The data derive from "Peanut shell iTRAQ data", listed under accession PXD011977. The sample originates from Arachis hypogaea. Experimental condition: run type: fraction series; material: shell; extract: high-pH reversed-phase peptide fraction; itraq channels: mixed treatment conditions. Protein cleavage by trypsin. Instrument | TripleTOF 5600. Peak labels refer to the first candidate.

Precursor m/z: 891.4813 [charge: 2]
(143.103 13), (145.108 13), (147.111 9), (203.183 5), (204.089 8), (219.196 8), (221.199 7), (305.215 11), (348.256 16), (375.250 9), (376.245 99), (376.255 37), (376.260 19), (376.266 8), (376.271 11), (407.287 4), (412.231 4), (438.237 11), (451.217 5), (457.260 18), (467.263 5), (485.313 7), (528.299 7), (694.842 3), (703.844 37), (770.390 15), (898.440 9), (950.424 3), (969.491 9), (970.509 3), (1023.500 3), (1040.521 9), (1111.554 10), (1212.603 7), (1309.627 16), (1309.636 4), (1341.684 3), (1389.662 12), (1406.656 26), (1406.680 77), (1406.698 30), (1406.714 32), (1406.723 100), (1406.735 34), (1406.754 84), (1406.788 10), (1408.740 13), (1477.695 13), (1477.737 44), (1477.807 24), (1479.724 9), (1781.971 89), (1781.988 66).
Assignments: y(4) = 457.260; y(5) = 528.299; y(8) = 770.390; y(9) = 898.440; y(10) = 969.491; y(11) = 1040.521; y(12) = 1111.554; y(13) = 1212.603; y(14) = 1309.636; y(15) = 1406.714; b(1) = 376.255; y(11)-NH3 = 1023.500; y(15)-NH3 = 1389.662; y(15)-H2O++ = 694.842; a(1) = 348.256; tag ion = 305.215
Likeliest peptide: [+304.2054]-APPTAAAQGGQAPQGR, probability 0.99
Chemical formula: C68[13C]7H124N25[15N]O24 | Calculated mass: 1780.9487 Da | Precursor error: -0.4 ppm | Intensity explained: 18% | Bonds covered: 10 of 15 | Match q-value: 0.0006 | Precursor neutral mass: 1780.948 Da | Residues whose order the peaks leave open: G9-Q11, P13-R16